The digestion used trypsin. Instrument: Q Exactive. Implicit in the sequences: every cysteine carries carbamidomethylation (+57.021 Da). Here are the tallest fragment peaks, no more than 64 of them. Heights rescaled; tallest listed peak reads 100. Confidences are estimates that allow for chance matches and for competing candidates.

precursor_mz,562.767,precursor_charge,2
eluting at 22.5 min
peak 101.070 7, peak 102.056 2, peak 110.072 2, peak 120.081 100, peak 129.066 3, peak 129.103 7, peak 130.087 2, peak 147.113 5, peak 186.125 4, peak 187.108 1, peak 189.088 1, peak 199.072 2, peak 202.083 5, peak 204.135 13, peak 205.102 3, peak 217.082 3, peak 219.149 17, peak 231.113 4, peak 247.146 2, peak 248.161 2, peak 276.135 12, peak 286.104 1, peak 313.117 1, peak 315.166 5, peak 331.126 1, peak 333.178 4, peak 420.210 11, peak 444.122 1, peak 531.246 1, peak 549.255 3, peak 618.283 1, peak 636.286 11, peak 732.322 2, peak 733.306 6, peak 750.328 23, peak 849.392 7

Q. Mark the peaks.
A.
- 147.113: y1
- 204.135: y2
- 333.178: y3
- 420.210: y4
- 549.255: y5
- 636.286: y6
- 750.328: y7
- 849.392: y8
- 129.066: b2
- 276.135: b3
- 129.103: y1-H2O
- 130.087: y1-NH3
- 186.125: y2-H2O
- 187.108: y2-NH3
- 315.166: y3-H2O
- 531.246: y5-H2O
- 732.322: y7-H2O
- 733.306: y7-NH3
- 101.070: a2
- 189.088: int(SE-CO)
- 199.072: int(SE-H2O)
- 202.083: int(NS)
- 217.082: int(SE)
- 219.149: int(FV-CO)
- 247.146: int(FV)
- 313.117: int(NSE-H2O)
- 331.126: int(NSE)
- 102.056: Imm-E
- 120.081: Imm-F

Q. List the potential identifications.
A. GAFVNSESEGK - 0.99